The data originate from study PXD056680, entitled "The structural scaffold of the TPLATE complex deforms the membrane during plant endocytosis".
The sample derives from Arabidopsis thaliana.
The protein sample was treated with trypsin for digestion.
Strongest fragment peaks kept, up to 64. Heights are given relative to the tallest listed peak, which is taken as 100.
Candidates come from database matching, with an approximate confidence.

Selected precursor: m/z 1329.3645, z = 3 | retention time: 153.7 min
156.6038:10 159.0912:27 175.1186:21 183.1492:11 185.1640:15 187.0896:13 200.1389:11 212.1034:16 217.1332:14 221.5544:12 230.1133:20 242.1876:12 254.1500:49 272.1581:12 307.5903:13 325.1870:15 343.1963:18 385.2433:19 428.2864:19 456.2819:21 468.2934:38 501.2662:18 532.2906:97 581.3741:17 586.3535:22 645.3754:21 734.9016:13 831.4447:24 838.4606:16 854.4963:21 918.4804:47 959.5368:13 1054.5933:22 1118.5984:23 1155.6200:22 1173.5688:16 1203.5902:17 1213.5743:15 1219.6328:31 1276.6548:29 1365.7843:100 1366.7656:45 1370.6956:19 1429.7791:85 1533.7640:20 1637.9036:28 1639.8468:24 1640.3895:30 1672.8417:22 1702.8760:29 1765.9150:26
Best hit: GTLLAWDVSTERPNMIGITQVGSQPITSISWLPM[Oxidation]LR as its M+2 isotope
P(correct): 70%
Other candidates: GTLLAWDVSTERPNMIGITQVGSQ[Deamidated]PITSISWLPM[Oxidation]LR as its M+1 isotope 15%; something unlisted 15%
The 1 Da shift has two readings: isotope or deamidation.
What each peak is under the best match: imm. W 159.09 | y1+ 175.12 | b3-H2O+ 254.15 | b3+ 272.16 | ITQ-H2O internal 325.19 | ITQ internal 343.20 | b4+ 385.24 | a5+ 428.29 | b5+ 456.28 | y4-CH4SO+ 468.29 | y4+ 532.29 | y5-CH4SO+ 581.37 | y5+ 645.38 | y6+ 831.44 | b8-H2O+ 838.46 | y7+ 918.48 | y9-CH4SO+ 1054.59 | y9+ 1118.60 | b11+ 1173.57 | y10+ 1219.63 | y12-CH4SO+ 1365.78 | y12+ 1429.78 | y15-CH4SO+ 1637.90